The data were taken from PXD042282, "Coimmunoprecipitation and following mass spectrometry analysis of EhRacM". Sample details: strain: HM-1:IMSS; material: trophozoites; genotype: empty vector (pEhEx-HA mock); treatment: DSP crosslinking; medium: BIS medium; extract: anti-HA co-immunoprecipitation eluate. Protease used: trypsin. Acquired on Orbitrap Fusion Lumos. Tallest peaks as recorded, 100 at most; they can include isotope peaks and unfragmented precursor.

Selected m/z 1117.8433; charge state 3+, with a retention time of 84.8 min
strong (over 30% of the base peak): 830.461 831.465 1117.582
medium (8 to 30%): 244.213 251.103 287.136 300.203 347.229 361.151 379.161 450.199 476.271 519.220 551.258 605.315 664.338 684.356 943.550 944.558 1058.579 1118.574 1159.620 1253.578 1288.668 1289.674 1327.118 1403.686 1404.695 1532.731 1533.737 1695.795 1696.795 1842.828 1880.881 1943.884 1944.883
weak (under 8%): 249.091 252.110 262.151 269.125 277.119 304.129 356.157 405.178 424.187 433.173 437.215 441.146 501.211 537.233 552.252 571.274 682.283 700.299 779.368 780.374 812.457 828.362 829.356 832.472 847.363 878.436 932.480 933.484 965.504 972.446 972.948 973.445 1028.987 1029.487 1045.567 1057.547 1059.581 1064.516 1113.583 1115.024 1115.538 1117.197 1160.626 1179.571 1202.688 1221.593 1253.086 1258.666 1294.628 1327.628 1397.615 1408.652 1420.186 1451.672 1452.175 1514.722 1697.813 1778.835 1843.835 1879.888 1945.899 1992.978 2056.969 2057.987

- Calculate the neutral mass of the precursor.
  3350.508 Da; that is (m/z − 1.00728) times 3.

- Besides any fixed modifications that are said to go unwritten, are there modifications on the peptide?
  Yes, namely oxidation on M14.

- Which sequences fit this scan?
  YSQASYFFETALTM(ox)YEDETDIPKEESLK
Conf.: secure, 99%

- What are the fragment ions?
  249.091 internal-TM(ox) | 251.103 b2 | 269.125 internal-SQA-H2O | 277.119 internal-FE | 287.136 internal-SQA | 347.229 y3 | 361.151 b3-H2O | 379.161 b3 | 424.187 internal-FFE | 433.173 b4-NH3 | 450.199 b4 | 476.271 y4 | 519.220 b5-H2O | 537.233 b5 | 571.274 internal-PKEES | 605.315 y5 | 682.283 b6-H2O | 684.356 internal-PKEESL | 700.299 b6 | 812.457 y7-H2O | 829.356 b7-H2O | 830.461 y7 | 831.465 y7 M+1 | 832.472 y7 M+2 | 847.363 b7 | 943.550 y8 | 944.558 y8 M+1 | 972.446 y16 2+ | 972.948 y16 2+ M+1 | 973.445 y16 2+ M+2 | 1028.987 y17 2+ | 1029.487 y17 2+ M+1 | 1058.579 y9 | 1059.581 y9 M+1 | 1064.516 y18 2+ | 1115.024 y19 2+ | 1159.620 y10 | 1160.626 y10 M+1 | 1253.086 y21 2+ | 1253.578 y21 2+ M+1 | 1288.668 y11 | 1289.674 y11 M+1 | 1403.686 y12 | 1404.695 y12 M+1 | 1408.652 b12 | 1451.672 y24 2+ | 1452.175 y24 2+ M+1 | 1514.722 y13-H2O | 1532.731 y13 | 1533.737 y13 M+1 | 1695.795 y14 | 1696.795 y14 M+1 | 1697.813 y14 M+2 | 1778.835 y15-CH4SO | 1842.828 y15 | 1843.835 y15 M+1 | 1879.888 y16-CH4SO | 1880.881 y16-CH4SO M+1 | 1943.884 y16 | 1944.883 y16 M+1 | 1945.899 y16 M+2 | 1992.978 y17-CH4SO | 2056.969 y17 | 2057.987 y17 M+1

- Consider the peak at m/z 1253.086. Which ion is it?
  mz=1253.086; ion=y21 2+; description=the last 21 residues (FETALTMYEDETDIPKEESLK), charge 2+

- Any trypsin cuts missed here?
  Missed cleavage count: 1; located after K23.

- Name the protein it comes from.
  Vacuolar protein sorting 35, putative (EHI_041950, C4M4G0), residues 571 to 598.

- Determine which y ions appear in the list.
  y3, y4, y5, y7, y8, y9, y10, y11, y12, y13, y14, y15, y16, y17, y18, y19, y21 and y24.